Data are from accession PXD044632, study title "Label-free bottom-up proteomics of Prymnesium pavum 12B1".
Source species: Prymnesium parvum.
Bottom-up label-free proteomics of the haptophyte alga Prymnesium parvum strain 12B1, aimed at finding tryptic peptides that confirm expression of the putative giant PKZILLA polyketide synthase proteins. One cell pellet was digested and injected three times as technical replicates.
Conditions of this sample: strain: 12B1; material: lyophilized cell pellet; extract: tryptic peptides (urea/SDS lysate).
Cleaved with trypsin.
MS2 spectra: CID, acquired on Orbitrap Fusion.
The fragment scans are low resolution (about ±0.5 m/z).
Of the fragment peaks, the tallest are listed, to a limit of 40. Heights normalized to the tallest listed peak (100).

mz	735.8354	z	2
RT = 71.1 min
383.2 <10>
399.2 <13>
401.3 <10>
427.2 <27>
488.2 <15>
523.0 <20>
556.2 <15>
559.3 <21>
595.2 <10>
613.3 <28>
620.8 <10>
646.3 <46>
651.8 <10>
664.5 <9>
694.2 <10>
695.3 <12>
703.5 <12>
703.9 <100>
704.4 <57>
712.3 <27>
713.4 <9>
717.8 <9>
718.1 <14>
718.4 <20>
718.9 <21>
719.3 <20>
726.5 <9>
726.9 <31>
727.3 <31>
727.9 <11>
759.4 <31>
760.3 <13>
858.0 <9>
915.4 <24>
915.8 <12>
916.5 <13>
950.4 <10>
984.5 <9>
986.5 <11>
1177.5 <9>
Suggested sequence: C[+39.9949]SPVEGVLSHQM[+15.9949]K
Estimated confidence: fairly high
Mods: cyclised carbamidomethylation on C1 and oxidation on M12
Theoretical neutral mass: 1469.6643 Da
Precursor error: -5.5 ppm
Share of listed intensity explained: 45%
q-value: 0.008
Species: Prymnesium parvum
Neutral mass: 1469.656 Da
Fragment annotation: 646.3 = y5; 759.4 = y6; 726.9 = prec-H2O 2+; 613.3 = b6; 427.2 = b4; 712.3 = b7; 915.4 = y8; 559.3 = y4; 523.0 = y9 2+; 556.2 = b5; 399.2 = a4; 760.3 = y6 iso1; 620.8 = y11 2+; 595.2 = b6-H2O; 694.2 = b7-H2O; 664.5 = y12 2+; 713.4 = b7 iso1; 1177.5 = b11